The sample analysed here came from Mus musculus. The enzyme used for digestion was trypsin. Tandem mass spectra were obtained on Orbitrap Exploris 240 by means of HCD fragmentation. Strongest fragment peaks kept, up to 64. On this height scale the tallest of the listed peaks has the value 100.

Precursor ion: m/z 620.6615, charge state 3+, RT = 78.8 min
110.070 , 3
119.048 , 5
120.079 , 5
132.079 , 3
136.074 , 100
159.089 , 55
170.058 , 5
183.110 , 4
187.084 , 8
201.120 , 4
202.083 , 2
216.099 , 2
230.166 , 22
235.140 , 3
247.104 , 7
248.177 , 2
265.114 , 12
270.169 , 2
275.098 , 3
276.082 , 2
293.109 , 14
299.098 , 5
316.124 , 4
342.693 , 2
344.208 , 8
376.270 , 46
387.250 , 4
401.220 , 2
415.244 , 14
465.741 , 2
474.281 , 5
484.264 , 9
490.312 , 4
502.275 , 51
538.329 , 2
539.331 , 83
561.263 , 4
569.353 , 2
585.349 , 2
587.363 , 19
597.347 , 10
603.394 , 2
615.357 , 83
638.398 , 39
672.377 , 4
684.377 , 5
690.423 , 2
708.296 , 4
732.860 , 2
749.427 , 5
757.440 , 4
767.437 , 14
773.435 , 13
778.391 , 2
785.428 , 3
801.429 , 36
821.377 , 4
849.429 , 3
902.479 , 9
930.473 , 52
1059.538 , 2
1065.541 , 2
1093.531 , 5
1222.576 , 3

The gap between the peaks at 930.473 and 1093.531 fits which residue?
Delta = 163.058; match: tyrosine (Y) (residue mass 163.063).

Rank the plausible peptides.
[+229.1629]-NASLWEYEVYK[+229.1629] - 0.99

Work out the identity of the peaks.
[(136.07, "imm(Y)"), (539.33, "y2"), (615.36, "b4"), (159.09, "imm(W)"), (930.47, "b6"), (502.28, "b3"), (376.27, "y1"), (638.40, "y3"), (801.43, "b5"), (230.17, "tag ion"), (587.36, "a4"), (767.44, "y4"), (415.24, "b2"), (293.11, "int(EY)"), (773.44, "a5"), (265.11, "int(EY-28)"), (597.35, "b4-18"), (484.26, "b3-18"), (902.48, "a6"), (344.21, "b1"), (474.28, "a3"), (1093.53, "b7"), (749.43, "y4-18"), (201.12, "int(SL)"), (387.25, "a2"), (316.12, "int(WE)"), (183.11, "int(SL-18)"), (275.10, "int(EY-18)"), (1222.58, "b8"), (1059.54, "y6"), (270.17, "y2(2+)"), (1065.54, "a7")]
Another precursor seems to contribute: [+229.1629]-ESDM[+15.9949]IMAFSINK[+229.1629] [z=3] - y2 490.31, b3 561.26, y3 603.39, y4 690.42, b4 708.30, b5 821.38